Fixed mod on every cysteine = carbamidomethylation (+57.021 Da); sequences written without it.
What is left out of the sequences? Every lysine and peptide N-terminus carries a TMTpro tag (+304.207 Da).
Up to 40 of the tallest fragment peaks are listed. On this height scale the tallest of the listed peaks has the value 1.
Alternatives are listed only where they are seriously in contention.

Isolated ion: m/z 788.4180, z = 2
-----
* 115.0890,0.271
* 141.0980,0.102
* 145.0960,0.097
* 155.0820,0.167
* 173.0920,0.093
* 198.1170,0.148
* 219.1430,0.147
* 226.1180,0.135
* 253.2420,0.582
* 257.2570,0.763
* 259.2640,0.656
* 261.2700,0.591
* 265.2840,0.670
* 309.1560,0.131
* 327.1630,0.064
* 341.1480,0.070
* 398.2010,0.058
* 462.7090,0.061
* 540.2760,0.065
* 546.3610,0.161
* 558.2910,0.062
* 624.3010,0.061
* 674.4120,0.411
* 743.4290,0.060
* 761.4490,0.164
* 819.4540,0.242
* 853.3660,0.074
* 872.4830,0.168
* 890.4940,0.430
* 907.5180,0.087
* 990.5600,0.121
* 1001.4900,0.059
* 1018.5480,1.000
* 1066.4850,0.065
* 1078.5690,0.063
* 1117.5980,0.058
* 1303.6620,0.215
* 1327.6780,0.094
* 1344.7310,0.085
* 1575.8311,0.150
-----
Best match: QLQSEQPQTAAA
Match probability: 0.99
Other contenders: none found
Modifications: only the fixed ones | Elemental formula: C60[13C]7H111N17[15N]2O24 | Calculated mass: 1574.8225 Da | Mass error: -0.7 ppm | Share of listed intensity explained: 34% | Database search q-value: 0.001 | Precursor neutral mass: 1574.821 Da | Order not fixed by the main ion series: Q1-L2, P7-T9
Identified fragments: y6-H2O (540.2760) | b2 (546.3610) | y6 (558.2910) | b3 (674.4120) | b4-H2O (743.4290) | b4 (761.4490) | b5-H2O (872.4830) | b5 (890.4940) | a6 (990.5600) | b6 (1018.5480) | b9-NH3 (1327.6780) | b9 (1344.7310) | precursor (1575.8311)

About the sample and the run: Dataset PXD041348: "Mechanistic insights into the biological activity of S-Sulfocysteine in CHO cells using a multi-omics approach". The analysed material came from Cricetulus griseus. Sample conditions: run type: fraction series; strain: CHO-K1 GS; material: cells; extract: tryptic peptides, high pH reversed-phase fraction; fraction: fraction 1. The digestion used trypsin. Measurements were performed with timsTOF Pro as the instrument.